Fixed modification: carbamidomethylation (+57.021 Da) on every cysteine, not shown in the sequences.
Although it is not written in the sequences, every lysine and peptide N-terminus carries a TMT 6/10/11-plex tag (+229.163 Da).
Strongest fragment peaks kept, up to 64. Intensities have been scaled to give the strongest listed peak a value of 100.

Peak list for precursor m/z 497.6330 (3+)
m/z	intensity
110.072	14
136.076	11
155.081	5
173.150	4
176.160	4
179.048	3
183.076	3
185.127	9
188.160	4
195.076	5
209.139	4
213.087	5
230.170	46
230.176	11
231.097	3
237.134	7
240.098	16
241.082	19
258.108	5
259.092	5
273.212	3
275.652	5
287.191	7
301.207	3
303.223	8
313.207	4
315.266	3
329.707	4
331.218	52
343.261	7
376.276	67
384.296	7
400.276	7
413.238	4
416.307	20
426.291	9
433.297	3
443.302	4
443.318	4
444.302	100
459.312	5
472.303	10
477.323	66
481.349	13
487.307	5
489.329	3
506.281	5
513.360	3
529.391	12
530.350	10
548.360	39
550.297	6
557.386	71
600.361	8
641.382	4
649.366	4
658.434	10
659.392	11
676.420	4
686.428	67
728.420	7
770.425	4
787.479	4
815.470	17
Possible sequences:
* TIIEEQATK (prob. 99%)
Matched intensity: 75%; Bonds covered: 8 of 8; From protein: Nuclear receptor-binding factor 2 (NRBF2, Q96F24); Position in protein: 166-174; Taxon: Homo sapiens; Measured neutral mass: 1489.877 Da; Residues whose order the peaks leave open: none
Labelled peaks:
110.072	14	unknown
136.076	11	unknown
155.081	5	unknown
173.150	4	unknown
176.160	4	unknown
179.048	3	unknown
183.076	3	unknown
185.127	9	unknown
188.160	4	unknown
195.076	5	unknown
209.139	4	unknown
213.087	5	unknown
230.170	46	tag ion
230.176	11	unknown
231.097	3	int EE-CO
237.134	7	unknown
240.098	16	int EQ-H2O
241.082	19	int EE-H2O
258.108	5	int EQ
259.092	5	int EE
273.212	3	unknown
275.652	5	unknown
287.191	7	unknown
301.207	3	unknown
303.223	8	a1
313.207	4	unknown
315.266	3	unknown
329.707	4	y4-H2O^2
331.218	52	b1
343.261	7	unknown
376.276	67	y1
384.296	7	unknown
400.276	7	unknown
413.238	4	unknown
416.307	20	a2
426.291	9	b2-H2O
433.297	3	unknown
443.302	4	unknown
443.318	4	unknown
444.302	100	b2
459.312	5	y2-H2O
472.303	10	unknown
477.323	66	y2
481.349	13	unknown
487.307	5	unknown
489.329	3	unknown
506.281	5	unknown
513.360	3	unknown
529.391	12	a3
530.350	10	y3-H2O
548.360	39	y3
550.297	6	unknown
557.386	71	b3
600.361	8	unknown
641.382	4	unknown
649.366	4	unknown
658.434	10	a4
659.392	11	y4-NH3
676.420	4	y4
686.428	67	b4
728.420	7	unknown
770.425	4	unknown
787.479	4	a5
815.470	17	b5

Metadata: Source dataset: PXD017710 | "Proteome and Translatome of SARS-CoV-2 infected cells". The sample was obtained from Homo sapiens. Recorded for this sample: run type: fraction series; material: cells; fraction: 3. The enzyme used for digestion was trypsin. How were the spectra acquired? On Q Exactive HF, using HCD.